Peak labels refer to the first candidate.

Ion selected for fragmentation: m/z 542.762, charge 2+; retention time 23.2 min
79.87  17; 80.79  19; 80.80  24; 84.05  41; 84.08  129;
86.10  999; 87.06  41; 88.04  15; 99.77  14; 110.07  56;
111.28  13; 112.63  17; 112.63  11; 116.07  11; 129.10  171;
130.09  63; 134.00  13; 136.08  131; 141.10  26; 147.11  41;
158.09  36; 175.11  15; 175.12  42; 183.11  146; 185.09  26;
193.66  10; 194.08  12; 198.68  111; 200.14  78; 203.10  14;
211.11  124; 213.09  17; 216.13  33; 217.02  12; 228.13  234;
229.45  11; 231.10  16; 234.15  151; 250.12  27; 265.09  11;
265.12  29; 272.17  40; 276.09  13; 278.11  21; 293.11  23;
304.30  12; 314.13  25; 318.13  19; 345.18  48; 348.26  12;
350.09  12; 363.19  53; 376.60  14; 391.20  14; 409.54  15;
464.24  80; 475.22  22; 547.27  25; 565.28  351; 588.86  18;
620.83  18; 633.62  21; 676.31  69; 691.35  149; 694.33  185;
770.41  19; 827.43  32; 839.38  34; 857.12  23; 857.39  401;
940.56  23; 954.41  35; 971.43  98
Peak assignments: 147.11: y1 +K, 234.15: y2 +S, 363.19: y3 +E, 464.24: y4 +T, 565.28: y5 +T, 694.33: y6 +E, 857.39: y7 +Y, 971.43: y8 +N, 228.13: b2 +LN, 391.20: b3 +Y, 129.10: y1-H2O, 130.09: y1-NH3, 216.13: y2-H2O, 345.18: y3-H2O, 547.27: y5-H2O, 676.31: y6-H2O, 839.38: y7-H2O, 954.41: y8-NH3, 211.11: b2-NH3, 200.14: a2, 175.11: internal TT-CO, 185.09: internal TT-H2O, 203.10: internal TT, 213.09: internal ET-H2O, 231.10: internal ET, 250.12: internal NY-CO, 265.12: internal YE-CO, 278.11: internal NY, 293.11: internal YE, 318.13: internal TES, 84.05: Imm-E-H2O, 84.08: Imm-K-NH3, 86.10: Imm-L/I, 87.06: Imm-N, 136.08: Imm-Y
Assignment: LNYETTESK
Estimated probability: 99%
Modifications: none; Calculated mass: 1083.5084 Da; Bond coverage: 8 of 8; Observed mass: 1083.509 Da

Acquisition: The sample material stems from Schistosoma mansoni. Recorded for this sample: material: esophageal fragment; time: adult, 45 days after mouse infection. The protease used was trypsin.